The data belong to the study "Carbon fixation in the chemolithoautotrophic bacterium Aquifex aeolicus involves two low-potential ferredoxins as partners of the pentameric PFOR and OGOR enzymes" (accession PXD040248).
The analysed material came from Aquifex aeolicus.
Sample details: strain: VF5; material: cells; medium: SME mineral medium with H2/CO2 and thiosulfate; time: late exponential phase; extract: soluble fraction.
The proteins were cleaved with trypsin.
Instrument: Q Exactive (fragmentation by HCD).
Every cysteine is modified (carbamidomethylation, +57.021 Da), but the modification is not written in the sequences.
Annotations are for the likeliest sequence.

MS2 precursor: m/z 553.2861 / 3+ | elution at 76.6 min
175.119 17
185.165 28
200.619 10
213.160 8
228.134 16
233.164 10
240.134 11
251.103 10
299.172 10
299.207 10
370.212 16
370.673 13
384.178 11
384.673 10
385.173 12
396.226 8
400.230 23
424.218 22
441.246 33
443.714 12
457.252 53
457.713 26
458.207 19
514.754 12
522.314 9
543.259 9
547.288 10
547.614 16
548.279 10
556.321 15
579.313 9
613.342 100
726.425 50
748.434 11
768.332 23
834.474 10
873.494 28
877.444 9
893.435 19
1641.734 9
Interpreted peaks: 175.119 is y1, 200.619 is y4++, 240.134 is b2-NH3, 384.178 is b6-H2O++, 384.673 is b6-NH3++, 400.230 is y4, 457.252 is y5, 457.713 is b7-H2O++, 458.207 is b7-NH3++, 543.259 is b9-NH3++, 547.288 is precursor-H2O+++, 547.614 is precursor-NH3+++, 556.321 is y6, 579.313 is y11++, 613.342 is y7, 726.425 is y8, 768.332 is b6-NH3, 873.494 is y9
Best candidate: QKEDFHFIGVGPAGR
Chance of being right: 99%
Lower-ranked matches: n/a
Mods: none; Theoretical neutral mass: 1656.8372 Da; Error: -0.5 ppm; Intensity explained: 60%; Bond coverage: 8 of 14; Protein match: OsmC family peroxiredoxin (aq_1515, O67481); Protein positions: 7-21; Observed mass: 1656.836 Da; Order not shown by the fragments: Q1-D4, F5-H6, P12-G14